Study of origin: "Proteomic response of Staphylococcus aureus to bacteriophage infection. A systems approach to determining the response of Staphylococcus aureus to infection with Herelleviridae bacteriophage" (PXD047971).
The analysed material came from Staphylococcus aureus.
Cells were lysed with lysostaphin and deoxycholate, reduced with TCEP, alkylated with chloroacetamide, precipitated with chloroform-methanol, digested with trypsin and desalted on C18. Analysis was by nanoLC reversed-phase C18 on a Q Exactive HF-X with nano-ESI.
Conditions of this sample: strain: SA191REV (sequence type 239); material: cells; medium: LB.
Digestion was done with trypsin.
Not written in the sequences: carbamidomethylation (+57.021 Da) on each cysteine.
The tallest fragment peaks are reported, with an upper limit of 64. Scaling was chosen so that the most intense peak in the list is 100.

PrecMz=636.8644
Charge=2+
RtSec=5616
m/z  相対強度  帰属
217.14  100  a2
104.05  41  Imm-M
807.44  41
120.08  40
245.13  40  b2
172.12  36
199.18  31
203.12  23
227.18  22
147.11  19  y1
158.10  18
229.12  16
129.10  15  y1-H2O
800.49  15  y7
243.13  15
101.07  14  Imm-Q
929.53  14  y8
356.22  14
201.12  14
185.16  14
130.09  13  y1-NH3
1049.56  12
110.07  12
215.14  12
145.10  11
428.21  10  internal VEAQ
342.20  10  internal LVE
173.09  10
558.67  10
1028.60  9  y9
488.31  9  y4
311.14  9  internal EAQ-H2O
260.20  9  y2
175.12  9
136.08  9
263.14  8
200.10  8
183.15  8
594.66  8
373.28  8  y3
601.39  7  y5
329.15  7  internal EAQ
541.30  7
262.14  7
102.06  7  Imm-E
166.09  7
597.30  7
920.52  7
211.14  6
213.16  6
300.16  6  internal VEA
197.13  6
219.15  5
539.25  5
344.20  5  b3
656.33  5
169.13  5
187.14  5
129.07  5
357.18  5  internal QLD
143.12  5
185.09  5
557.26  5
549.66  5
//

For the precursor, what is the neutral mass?
By the relation M = (m/z − 1.00728) × 2, M is 1271.714 Da.

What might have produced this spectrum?
MLVEAQLDLLK
ID confidence: 0.99

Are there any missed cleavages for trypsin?
It has none.